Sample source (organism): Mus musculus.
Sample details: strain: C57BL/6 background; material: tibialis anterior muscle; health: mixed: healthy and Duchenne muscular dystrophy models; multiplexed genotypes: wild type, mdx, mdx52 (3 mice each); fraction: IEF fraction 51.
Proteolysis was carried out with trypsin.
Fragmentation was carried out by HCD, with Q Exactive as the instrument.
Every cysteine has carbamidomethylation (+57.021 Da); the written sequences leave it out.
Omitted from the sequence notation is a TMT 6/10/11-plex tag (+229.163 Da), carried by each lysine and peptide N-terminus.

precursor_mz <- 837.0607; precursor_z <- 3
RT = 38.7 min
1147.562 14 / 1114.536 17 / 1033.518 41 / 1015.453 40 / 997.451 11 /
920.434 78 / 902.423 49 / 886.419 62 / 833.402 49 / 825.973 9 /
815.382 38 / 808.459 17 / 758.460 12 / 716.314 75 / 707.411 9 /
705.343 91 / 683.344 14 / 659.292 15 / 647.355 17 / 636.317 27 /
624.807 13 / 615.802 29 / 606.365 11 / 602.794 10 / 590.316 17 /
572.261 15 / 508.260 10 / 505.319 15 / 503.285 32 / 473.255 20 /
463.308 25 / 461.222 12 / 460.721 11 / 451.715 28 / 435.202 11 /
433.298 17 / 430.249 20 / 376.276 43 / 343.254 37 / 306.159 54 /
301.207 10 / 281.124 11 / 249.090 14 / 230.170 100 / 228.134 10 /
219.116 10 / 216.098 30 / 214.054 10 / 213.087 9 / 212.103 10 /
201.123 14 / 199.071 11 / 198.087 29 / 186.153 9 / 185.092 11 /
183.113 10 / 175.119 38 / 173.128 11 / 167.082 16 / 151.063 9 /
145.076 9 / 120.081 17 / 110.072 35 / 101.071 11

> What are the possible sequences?
1. LCSDQSLNTM(ox)VEAVGSHEMR | 0.99

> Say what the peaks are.
175.119: y1 +R
306.159: y2 +M
435.202: y3 +E
572.261: y4 +H
659.292: y5 +S
716.314: y6 +G
815.382: y7 +V
886.419: y8 +A
1015.453: y9 +E
1114.536: y10 +V
343.254: b1 +L
503.285: b2 +C
590.316: b3 +S
705.343: b4 +D
833.402: b5 +Q
920.434: b6 +S
1033.518: b7 +L
1147.562: b8 +N
997.451: y9-18
902.423: b6-18
173.128: internal-SL-28
183.113: internal-SL-18
198.087: internal-QS-18
201.123: internal-SL
216.098: internal-QS
228.134: internal-LN
249.090: internal-TM(ox)
101.071: immonium Q
110.072: immonium H
230.170: cleaved tag

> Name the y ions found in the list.
y1, y2, y3, y4, y5, y6, y7, y8, y9 and y10.

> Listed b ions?
b1, b2, b3, b4, b5, b6, b7 and b8.

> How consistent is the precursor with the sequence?
Error in ppm: -0.3 (calculated m/z 837.0609).

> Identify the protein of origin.
Perilipin-4 (Plin4, O88492), residues 1279 to 1298.